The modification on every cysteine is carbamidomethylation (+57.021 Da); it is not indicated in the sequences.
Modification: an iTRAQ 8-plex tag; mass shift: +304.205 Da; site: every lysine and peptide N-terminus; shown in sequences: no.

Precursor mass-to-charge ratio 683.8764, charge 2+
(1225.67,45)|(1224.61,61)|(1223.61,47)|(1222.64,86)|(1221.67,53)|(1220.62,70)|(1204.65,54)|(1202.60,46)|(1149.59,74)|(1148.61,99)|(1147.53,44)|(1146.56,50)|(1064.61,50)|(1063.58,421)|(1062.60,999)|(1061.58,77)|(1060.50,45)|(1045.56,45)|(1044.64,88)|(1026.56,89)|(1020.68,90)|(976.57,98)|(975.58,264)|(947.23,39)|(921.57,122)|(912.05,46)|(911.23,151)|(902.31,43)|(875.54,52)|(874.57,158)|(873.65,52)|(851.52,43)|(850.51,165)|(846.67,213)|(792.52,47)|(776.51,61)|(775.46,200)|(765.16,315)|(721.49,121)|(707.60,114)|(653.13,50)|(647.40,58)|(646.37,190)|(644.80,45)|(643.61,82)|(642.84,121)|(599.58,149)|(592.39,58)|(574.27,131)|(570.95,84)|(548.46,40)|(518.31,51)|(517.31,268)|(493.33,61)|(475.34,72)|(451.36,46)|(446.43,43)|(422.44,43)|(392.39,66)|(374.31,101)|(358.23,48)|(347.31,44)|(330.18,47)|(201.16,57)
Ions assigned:
m/z 347.31: y3
m/z 446.43: y4
m/z 517.31: y5
m/z 646.37: y6
m/z 775.46: y7
m/z 874.57: y8
m/z 975.58: y9
m/z 392.39: b1
m/z 493.33: b2
m/z 592.39: b3
m/z 721.49: b4
m/z 850.51: b5
m/z 921.57: b6
m/z 1020.68: b7
m/z 330.18: y3-NH3
m/z 475.34: b2-H2O
m/z 574.27: b3-H2O
m/z 518.31: y5 iso1
m/z 647.40: y6 iso1
m/z 776.51: y7 iso1
m/z 851.52: b5 iso1
m/z 875.54: y8 iso1
m/z 976.57: y9 iso1
Top candidate: STVEEAVATR
Match probability: 99%
Modified residues: only the fixed ones
Theoretical neutral mass: 1365.7407 Da
Bond coverage: 7 of 9
Order not shown by the fragments: A8-R10

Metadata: Organism(s): Rattus rattus. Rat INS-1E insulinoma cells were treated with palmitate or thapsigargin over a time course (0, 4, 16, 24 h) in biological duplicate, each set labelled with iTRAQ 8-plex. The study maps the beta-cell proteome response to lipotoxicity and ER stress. The peptides result from digestion with trypsin. The spectra come from LTQ Orbitrap Velos, and fragmentation was by CID. The fragment scans are low resolution (about ±0.5 m/z).